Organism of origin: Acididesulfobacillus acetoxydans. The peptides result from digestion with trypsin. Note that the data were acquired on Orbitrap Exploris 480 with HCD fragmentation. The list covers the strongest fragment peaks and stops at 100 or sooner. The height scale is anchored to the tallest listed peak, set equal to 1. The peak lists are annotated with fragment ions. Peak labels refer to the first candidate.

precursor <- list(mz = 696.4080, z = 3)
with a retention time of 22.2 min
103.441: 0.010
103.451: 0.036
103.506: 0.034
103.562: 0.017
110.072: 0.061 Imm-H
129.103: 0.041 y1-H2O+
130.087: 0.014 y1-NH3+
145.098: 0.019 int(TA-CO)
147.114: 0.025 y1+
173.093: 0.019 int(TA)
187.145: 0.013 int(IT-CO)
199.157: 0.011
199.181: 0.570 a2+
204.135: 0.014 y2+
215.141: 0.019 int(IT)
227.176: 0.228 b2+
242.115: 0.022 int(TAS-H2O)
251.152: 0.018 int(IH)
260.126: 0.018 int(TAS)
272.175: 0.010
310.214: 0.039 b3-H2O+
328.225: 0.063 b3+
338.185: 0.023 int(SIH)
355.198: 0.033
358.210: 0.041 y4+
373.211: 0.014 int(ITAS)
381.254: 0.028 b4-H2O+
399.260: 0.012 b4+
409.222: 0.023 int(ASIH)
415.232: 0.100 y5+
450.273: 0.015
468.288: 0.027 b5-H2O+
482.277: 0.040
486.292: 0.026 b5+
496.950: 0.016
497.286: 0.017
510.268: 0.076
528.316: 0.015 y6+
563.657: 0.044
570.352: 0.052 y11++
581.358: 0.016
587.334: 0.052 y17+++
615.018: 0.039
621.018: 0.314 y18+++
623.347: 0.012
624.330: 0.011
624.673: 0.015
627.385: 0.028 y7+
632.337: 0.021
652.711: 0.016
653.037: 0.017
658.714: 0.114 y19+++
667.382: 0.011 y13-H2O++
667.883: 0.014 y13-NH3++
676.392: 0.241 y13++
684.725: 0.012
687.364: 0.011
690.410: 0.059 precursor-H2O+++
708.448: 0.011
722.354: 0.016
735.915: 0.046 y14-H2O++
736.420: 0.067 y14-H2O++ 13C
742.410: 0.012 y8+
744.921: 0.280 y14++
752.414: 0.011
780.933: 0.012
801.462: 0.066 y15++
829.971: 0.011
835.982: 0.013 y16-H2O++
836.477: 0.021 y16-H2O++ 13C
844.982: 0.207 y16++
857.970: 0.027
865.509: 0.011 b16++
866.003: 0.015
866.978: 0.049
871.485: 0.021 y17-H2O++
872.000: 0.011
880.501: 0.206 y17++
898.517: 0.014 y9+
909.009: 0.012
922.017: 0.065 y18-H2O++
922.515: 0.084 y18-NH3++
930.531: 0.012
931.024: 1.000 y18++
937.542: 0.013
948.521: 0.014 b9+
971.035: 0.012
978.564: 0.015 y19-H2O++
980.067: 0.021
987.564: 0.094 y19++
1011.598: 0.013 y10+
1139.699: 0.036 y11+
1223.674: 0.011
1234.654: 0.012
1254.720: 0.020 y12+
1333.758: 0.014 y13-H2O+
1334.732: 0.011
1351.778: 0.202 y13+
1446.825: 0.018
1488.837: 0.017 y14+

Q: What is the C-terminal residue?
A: K, that is, lysine.

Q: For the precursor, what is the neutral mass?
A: 2086.202 Da = 3 × (m/z − 1.00728).

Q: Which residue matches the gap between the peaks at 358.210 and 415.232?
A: Spacing 57.022 -> glycine (G), residue mass 57.021.

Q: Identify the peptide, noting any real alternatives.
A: IITASIHPDKIRDVIGPGGK [very high]